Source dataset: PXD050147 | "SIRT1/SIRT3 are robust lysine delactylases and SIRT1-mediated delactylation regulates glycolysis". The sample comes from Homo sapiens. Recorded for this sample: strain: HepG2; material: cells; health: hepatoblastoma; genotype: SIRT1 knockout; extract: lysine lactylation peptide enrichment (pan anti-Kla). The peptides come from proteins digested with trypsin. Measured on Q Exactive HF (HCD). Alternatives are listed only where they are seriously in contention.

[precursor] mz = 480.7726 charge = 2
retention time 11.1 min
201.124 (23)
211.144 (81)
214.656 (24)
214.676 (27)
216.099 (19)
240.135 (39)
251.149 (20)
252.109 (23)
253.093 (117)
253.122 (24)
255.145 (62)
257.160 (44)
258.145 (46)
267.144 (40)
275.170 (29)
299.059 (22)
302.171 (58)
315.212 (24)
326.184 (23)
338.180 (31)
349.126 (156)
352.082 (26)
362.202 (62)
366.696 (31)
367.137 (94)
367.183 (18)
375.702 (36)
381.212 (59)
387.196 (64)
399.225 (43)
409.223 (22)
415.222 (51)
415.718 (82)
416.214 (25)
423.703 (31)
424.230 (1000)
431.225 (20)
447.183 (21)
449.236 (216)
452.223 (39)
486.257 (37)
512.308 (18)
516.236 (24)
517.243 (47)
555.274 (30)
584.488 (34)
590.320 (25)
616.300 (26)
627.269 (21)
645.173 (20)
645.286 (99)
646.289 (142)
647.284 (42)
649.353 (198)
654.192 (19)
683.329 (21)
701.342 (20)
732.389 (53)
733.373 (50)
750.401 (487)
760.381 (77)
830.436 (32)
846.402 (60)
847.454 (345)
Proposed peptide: LPTK[Lactyl]SSQK, moderate, 75%; else other, very weak, 25%
Measured neutral mass: 959.531 Da
What each peak is:
- b2, 211.144
- internal-SQ, 216.099
- y2-H2O, 257.160
- y2-NH3, 258.145
- y2, 275.170
- internal-TK[Lactyl], 302.171
- y3, 362.202
- y6-H2O++, 366.696
- y6++, 375.702
- internal-PTK[Lactyl]-H2O, 381.212
- internal-PTK[Lactyl], 399.225
- y7-H2O++, 415.222
- y7-NH3++, 415.718
- y7++, 424.230
- y4-H2O, 431.225
- y4, 449.236
- internal-PTK[Lactyl]S, 486.257
- b4, 512.308
- y5, 649.353
- internal-PTK[Lactyl]SSQ, 701.342
- y6-H2O, 732.389
- y6-NH3, 733.373
- y6, 750.401
- y7, 847.454